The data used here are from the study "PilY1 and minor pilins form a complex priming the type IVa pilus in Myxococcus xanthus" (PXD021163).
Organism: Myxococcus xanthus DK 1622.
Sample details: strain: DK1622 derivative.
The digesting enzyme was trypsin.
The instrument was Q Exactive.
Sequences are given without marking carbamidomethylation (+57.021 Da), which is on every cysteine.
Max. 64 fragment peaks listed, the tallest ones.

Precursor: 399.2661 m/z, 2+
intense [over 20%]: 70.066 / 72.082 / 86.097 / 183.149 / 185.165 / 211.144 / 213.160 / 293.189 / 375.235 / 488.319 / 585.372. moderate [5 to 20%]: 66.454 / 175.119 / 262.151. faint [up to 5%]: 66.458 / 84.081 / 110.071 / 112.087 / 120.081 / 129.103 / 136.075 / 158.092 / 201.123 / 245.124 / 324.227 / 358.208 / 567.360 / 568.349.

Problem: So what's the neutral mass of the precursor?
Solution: First m/z − 1.00728, then × 2: 796.518 Da.

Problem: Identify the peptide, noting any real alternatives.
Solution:
  VIPIISR (99%)

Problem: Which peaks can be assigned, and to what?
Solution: 70.066 -> imm(P), 72.082 -> imm(V), 86.097 -> imm(L/I), 112.087 -> imm(R-NH3), 158.092 -> y_1-NH3, 175.119 -> y_1, 183.149 -> int. IP-CO, 185.165 -> a_2, 201.123 -> int. IS, 211.144 -> int. IP, 213.160 -> b_2, 245.124 -> y_2-NH3, 262.151 -> y_2, 293.189 -> y_5++, 324.227 -> int. IPI, 358.208 -> y_3-NH3, 375.235 -> y_3, 488.319 -> y_4, 567.360 -> y_5-H2O, 568.349 -> y_5-NH3, 585.372 -> y_5

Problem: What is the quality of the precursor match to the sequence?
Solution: The expected m/z is 399.2658, making the error +0.7 ppm.

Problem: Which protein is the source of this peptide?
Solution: DUF507 domain-containing protein (MXAN_2634, Q1D920), residues 7 to 13.

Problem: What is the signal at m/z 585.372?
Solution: Peak m/z 585.372 -> y_5: the last 5 residues (PIISR), charge 1+.